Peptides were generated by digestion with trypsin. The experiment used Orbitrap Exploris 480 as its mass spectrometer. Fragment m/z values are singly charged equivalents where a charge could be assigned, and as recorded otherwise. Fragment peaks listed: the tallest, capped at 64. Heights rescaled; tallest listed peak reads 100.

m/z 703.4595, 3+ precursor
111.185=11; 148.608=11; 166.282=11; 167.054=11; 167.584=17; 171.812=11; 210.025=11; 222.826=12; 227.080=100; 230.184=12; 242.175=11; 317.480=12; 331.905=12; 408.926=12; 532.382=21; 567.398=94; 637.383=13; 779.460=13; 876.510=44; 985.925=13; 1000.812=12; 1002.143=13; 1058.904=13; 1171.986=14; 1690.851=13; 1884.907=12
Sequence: [TMTpro]-K[TMTpro]LVLAVPAADAK[TMTpro]
Probability: 0.90
Mods: a TMTpro tag on the N-terminus, a TMTpro tag on K1 and a TMTpro tag on K12; Calculated monoisotopic mass: 2107.3550 Da; Precursor error: +0.8 ppm; Backbone bonds with an ion: 4 of 11; Neutral mass: 2107.357 Da; Residues the ladder does not order: K1-A5, D10-K12
Labelled peaks:
111.185=11 = none; 148.608=11 = none; 166.282=11 = none; 167.054=11 = none; 167.584=17 = none; 171.812=11 = none; 210.025=11 = none; 222.826=12 = none; 227.080=100 = none; 230.184=12 = none; 242.175=11 = none; 317.480=12 = none; 331.905=12 = none; 408.926=12 = none; 532.382=21 = none; 567.398=94 = b_5++; 637.383=13 = y_3; 779.460=13 = y_5; 876.510=44 = y_6; 985.925=13 = none; 1000.812=12 = none; 1002.143=13 = none; 1058.904=13 = none; 1171.986=14 = none; 1690.851=13 = none; 1884.907=12 = none